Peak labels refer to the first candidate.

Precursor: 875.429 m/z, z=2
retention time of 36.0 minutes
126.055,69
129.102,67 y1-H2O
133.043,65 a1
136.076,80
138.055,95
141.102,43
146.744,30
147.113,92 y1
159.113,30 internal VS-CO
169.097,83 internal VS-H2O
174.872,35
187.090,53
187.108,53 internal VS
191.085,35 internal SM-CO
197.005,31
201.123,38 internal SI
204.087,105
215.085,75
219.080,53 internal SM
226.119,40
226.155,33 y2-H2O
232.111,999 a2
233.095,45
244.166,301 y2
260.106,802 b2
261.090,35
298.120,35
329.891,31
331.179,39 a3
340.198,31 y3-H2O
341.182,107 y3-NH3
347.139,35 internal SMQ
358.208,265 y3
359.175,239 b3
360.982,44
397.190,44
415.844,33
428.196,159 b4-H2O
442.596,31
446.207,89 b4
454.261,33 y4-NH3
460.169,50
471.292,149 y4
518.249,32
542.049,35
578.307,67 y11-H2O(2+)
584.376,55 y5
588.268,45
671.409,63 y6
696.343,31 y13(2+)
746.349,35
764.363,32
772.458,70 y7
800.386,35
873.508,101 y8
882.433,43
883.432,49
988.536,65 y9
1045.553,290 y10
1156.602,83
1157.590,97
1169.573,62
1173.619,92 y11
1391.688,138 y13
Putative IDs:
  C(+57.02)VVSMQGN(+0.98)TTSIINPK - 0.99
Modifications: carbamidomethylation on C1 and deamidation on N8; Explained intensity: 75%; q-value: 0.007; Source protein: Kinesin-like protein KIF1C (KIF1C, O43896); Residues: 26-41; Taxon: Homo sapiens; Measured neutral mass: 1748.843 Da

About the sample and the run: The material is from Homo sapiens. The sample: material: purified recombinant KIF1C-GFP; treatment: none (KIF1C alone); salt: 500 mM NaCl. Proteins were digested with trypsin. Acquired on Orbitrap Fusion.